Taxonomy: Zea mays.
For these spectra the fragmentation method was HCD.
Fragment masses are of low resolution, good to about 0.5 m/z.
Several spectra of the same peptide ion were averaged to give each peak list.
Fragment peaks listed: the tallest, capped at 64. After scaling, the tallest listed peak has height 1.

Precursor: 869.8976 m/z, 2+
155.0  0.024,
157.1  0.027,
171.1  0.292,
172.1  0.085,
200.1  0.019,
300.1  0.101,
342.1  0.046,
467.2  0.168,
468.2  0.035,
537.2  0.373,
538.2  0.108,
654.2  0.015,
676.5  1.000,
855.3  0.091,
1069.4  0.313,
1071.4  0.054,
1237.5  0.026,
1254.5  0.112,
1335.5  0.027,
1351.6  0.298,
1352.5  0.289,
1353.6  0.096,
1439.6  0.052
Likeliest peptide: AVESPGQ(deam)SQSDDAPPPR 85% / AVESPGQSQ(deam)SDDAPPPR 5%
Localization is not certain.
Formula: C71H111N21O30 | Cleavages seen: 5 of 16 | From protein: Pyruvate, phosphate dikinase regulatory protein, chloroplastic (PDRP1, Q195N6) | Location: 42-58
Assigned peaks (first sequence): 537.2 = y5 | 1069.4 = y10 | 676.5 = y13^2 | 171.1 = b2 | 300.1 = b3 | 157.1 = y1-H2O | 1237.5 = y12-H2O | 1335.5 = y13-NH3 | 467.2 = b5-NH3 | 1352.5 = y13 or b14-H2O | 468.2 = b5-NH3 13C | 538.2 = y5 13C